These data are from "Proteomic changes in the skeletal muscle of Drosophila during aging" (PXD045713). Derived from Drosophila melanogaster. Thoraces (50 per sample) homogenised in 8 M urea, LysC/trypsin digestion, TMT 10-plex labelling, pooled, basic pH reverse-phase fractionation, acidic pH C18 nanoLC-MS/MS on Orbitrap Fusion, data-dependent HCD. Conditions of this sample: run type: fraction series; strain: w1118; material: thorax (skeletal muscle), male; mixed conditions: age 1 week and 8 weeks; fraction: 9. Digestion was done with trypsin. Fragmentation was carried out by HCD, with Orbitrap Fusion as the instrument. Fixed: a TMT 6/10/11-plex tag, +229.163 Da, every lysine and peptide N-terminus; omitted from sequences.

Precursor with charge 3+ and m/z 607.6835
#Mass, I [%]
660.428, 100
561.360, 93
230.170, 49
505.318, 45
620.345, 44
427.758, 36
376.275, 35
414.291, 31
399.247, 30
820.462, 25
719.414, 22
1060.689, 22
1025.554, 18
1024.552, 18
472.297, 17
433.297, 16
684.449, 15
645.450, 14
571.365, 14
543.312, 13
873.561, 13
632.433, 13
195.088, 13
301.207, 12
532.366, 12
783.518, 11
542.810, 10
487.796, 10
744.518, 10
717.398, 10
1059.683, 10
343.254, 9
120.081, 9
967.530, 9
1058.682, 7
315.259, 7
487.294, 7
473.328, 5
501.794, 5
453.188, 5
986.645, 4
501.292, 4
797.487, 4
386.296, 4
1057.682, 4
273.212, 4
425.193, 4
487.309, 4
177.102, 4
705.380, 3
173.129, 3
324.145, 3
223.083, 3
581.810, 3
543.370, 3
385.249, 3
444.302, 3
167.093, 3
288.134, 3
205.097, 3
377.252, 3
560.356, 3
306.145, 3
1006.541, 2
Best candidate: ALFVHGFTVDEK
Match confidence: 0.99
Could also be: none
Calculated mass: 1820.0238 Da | Error: +2.7 ppm | Matched intensity: 72% | Cleavages seen: 11 of 11 | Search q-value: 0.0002 | Precursor neutral mass: 1820.029 Da
Assigned peaks: 376.275 y1, 505.318 y2, 620.345 y3, 719.414 y4, 820.462 y5, 967.530 y6, 1024.552 y7, 301.207 b1, 414.291 b2, 561.360 b3, 660.428 b4, 797.487 b5, 399.247 b5^2, 427.758 b6^2, 501.292 b7^2, 487.309 y2-H2O, 1006.541 y7-H2O, 542.810 b8-H2O^2, 273.212 a1, 386.296 a2, 632.433 a4, 167.093 int. HG-CO, 177.102 int. GF-CO, 195.088 int. HG, 205.097 int. GF, 288.134 int. GFT-H2O, 306.145 int. GFT, 120.081 immonium F, 230.170 intact tag, 501.794 b7^2 isotope, 543.312 b8-H2O^2 isotope, 1025.554 y7 isotope